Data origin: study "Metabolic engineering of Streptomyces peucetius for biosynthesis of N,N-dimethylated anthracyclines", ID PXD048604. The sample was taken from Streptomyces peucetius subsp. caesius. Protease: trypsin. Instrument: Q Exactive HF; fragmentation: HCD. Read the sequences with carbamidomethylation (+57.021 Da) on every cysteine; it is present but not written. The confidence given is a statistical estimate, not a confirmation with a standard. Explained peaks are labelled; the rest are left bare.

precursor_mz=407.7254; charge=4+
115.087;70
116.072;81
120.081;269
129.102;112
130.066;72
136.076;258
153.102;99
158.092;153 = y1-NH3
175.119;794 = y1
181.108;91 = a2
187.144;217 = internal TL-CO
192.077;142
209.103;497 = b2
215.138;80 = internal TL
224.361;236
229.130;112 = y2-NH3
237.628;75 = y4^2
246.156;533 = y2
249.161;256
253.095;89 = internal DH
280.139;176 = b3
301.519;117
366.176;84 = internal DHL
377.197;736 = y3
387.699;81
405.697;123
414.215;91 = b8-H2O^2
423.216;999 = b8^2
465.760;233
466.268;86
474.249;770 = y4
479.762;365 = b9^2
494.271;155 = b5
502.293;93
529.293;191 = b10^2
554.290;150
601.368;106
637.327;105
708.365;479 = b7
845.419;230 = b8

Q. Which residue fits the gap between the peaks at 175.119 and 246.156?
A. Subtraction gives 71.037, which matches the residue mass of alanine (A) (71.037).

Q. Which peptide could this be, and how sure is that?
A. AHATLVDHLVPPMAR
Confidence: 0.99

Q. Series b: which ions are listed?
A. b2, b3, b5, b7, b8, b9 and b10.

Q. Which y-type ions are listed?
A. y1, y2, y3 and y4.